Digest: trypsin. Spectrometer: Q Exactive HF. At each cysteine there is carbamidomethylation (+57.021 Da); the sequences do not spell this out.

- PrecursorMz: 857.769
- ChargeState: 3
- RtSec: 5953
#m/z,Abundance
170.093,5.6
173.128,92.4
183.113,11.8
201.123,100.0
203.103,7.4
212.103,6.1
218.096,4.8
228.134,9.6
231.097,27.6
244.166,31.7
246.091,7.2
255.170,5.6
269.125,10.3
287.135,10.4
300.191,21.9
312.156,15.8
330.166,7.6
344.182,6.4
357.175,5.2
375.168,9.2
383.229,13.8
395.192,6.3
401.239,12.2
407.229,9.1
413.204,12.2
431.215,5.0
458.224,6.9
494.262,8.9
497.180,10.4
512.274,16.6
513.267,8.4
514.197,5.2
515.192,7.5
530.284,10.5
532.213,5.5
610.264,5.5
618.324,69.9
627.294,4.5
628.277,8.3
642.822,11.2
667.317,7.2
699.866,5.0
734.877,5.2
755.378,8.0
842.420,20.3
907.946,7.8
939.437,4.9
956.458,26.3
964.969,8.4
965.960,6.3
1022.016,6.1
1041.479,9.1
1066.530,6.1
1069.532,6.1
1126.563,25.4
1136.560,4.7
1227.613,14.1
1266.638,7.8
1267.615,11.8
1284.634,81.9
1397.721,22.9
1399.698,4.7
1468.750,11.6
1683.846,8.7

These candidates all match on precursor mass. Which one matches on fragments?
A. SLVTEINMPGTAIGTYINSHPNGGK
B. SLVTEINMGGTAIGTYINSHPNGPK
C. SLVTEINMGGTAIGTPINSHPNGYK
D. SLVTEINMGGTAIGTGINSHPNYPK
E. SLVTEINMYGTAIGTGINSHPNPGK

SLVTEINMGGTAIGTGINSHPNYPK, choice D. b and y ions matched to peaks: 9 for A, 18 for B, 16 for C, 21 for D and 10 for E.

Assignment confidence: 0.99
Ion assignments: 244.17 = y2 | 407.23 = y3 | 618.32 = y5 | 755.38 = y6 | 842.42 = y7 | 956.46 = y8 | 1126.56 = y10 | 1227.61 = y11 | 1284.63 = y12 | 642.82 = y12++ | 1397.72 = y13 | 1468.75 = y14 | 734.88 = y14++ | 1683.85 = y17 | 907.95 = y18++ | 964.97 = y19++ | 1136.56 = y22++ | 201.12 = b2 | 300.19 = b3 | 401.24 = b4 | 530.28 = b5 | 939.44 = y8-NH3 | 1267.62 = y12-NH3 | 183.11 = b2-H2O | 383.23 = b4-H2O | 512.27 = b5-H2O | 173.13 = a2 | 203.10 = internal TE-CO | 212.10 = internal PN | 218.10 = internal NM-CO | 228.13 = internal IN | 231.10 = internal TE | 246.09 = internal NM | 287.14 = internal GGTA | 312.16 = internal VTE-H2O | 330.17 = internal VTE | 344.18 = internal TEI | 357.18 = internal EIN | 375.17 = internal PNY | 458.22 = internal TEIN